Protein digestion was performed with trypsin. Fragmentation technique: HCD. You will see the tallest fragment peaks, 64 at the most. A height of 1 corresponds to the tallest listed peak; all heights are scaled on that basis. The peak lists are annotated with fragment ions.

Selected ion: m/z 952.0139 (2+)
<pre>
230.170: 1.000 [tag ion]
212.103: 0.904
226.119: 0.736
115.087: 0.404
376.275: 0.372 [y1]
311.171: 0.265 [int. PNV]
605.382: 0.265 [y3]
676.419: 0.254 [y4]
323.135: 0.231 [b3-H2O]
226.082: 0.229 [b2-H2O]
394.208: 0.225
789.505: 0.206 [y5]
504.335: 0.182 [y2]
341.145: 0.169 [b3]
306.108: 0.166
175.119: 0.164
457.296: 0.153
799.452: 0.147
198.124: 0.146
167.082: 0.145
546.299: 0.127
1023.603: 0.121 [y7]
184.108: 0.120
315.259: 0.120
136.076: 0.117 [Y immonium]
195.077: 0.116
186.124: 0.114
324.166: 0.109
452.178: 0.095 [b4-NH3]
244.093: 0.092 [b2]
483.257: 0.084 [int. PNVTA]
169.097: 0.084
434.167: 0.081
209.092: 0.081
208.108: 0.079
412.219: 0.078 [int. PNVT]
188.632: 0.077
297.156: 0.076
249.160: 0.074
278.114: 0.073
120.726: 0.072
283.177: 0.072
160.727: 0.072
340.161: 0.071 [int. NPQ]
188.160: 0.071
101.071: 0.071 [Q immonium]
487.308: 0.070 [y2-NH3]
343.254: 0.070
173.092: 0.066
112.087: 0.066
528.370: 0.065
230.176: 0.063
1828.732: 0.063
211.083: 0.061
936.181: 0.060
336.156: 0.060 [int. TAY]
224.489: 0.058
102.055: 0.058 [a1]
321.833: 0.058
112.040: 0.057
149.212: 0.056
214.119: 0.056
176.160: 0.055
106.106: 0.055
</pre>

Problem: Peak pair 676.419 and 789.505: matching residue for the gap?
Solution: A gap of 113.086 fits leucine or isoleucine (L/I), residue mass 113.084.

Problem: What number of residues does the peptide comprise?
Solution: A total of 15 residues.

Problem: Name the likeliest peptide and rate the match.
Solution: [+42.0106]-SNPQPNVTAYLATQK[+229.1629]
Certainty: 99%
Other contenders: none

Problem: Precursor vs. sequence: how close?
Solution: Since the calculated m/z is 952.0098, the error works out to +4.3 ppm.

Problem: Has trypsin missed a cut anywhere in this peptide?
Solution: Zero.

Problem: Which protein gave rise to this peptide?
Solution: 26S proteasome non-ATPase regulatory subunit 13 (Rpn9, Q7KMP8), residues 2 to 16.